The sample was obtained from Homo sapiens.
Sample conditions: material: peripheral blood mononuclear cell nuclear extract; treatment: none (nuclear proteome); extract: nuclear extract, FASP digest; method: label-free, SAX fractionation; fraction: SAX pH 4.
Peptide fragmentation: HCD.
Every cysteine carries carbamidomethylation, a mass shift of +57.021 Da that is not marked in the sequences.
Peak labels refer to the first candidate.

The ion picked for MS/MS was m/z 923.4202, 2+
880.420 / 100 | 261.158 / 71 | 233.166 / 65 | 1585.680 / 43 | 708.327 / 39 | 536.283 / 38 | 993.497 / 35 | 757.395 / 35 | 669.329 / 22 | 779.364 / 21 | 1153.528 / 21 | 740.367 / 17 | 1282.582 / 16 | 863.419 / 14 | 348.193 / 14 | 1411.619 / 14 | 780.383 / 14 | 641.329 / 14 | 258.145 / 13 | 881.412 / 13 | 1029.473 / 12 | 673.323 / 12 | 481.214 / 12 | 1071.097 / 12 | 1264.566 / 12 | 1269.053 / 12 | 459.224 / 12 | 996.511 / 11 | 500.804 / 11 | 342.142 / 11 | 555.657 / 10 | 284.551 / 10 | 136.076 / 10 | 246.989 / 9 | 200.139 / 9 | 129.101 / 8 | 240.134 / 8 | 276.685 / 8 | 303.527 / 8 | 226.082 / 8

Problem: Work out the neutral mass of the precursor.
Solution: Result 1844.826 Da; calc: (m/z − 1.00728) × 2.

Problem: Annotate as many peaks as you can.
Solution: 129.101 -> y1-H2O; 233.166 -> a2; 261.158 -> b2; 348.193 -> b3; 536.283 -> y4; 708.327 -> y6; 779.364 -> y7; 880.420 -> y8; 993.497 -> y9; 1153.528 -> y10; 1264.566 -> y11-H2O; 1282.582 -> y11; 1411.619 -> y12; 1585.680 -> b14

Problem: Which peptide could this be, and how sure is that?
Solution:
* FLSSEECITAGDFQNK	confident, 99%

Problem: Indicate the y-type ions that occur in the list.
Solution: y4, y6, y7, y8, y9, y10, y11 and y12.

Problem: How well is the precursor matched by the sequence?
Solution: A theoretical m/z of 923.4198 puts the error at +0.4 ppm.

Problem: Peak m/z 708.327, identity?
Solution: Ion: y6. m/z: 708.327. Corresponds to the last 6 residues (GDFQNK), charge 1+.